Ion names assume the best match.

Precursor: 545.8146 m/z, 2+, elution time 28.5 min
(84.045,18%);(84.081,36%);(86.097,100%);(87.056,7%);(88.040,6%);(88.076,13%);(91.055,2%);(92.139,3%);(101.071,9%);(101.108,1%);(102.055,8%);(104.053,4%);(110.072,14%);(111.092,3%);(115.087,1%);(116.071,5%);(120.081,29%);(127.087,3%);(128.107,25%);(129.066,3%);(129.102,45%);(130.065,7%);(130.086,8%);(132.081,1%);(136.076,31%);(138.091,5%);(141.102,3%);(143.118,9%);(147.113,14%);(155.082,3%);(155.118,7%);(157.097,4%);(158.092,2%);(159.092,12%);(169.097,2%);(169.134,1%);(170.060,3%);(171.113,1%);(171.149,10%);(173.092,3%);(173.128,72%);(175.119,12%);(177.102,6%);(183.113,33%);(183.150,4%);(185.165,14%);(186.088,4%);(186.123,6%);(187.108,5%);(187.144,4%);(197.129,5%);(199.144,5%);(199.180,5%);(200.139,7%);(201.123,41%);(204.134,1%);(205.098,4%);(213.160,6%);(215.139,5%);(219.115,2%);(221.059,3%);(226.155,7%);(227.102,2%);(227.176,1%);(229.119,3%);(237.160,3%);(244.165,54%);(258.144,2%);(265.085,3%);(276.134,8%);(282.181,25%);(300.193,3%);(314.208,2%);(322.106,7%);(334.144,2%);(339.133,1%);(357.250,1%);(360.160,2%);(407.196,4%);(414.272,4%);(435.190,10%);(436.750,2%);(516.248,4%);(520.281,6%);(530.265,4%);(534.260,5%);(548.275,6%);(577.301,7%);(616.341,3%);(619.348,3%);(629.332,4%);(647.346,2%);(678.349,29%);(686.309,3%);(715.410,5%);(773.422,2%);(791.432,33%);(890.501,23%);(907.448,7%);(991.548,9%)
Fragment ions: 84.081: imm(K-NH3), 86.097: imm(L/I), 101.108: imm(K), 104.053: imm(M), 129.102: y_1-H2O, 130.086: y_1-NH3, 143.118: internal GL-CO, 147.113: y_1, 171.113: internal GL, 173.128: a_2, 183.113: b_2-H2O, 185.165: internal VL-CO, 187.144: internal LT-CO, 197.129: internal LT-H2O, 201.123: b_2, 213.160: internal VL, 215.139: internal LT, 221.059: internal M(diox)G, 226.155: y_2-H2O, 244.165: y_2, 265.085: internal TM(diox), 282.181: b_3-H2O, 300.193: b_3, 314.208: internal TVL, 322.106: internal TM(diox)G, 334.144: internal M(diox)GL, 357.250: y_3, 414.272: y_4, 435.190: internal LTM(diox)G, 436.750: y_8-H2O++, 577.301: y_5, 678.349: y_6, 773.422: y_7-H2O, 791.432: y_7, 890.501: y_8, 991.548: y_9
Peptide call: VTVLTM(diox)GLPK
ID confidence: fairly high, 90%
Lower-ranked matches: n/a
Chemical formula: C48H87N11O15S
Theoretical neutral mass: 1089.6104 Da
Mass error: +3.9 ppm
Share of listed intensity explained: 62%
Bond coverage: 9 of 9
From protein: Electron transfer flavoprotein small subunit (carD, C7G574)
Measured neutral mass: 1089.615 Da

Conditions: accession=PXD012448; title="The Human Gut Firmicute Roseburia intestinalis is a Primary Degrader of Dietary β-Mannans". The sample derives from Roseburia intestinalis L1-82. The proteins had been digested by trypsin. The measurements used Q Exactive as the mass spectrometer and HCD for fragmentation.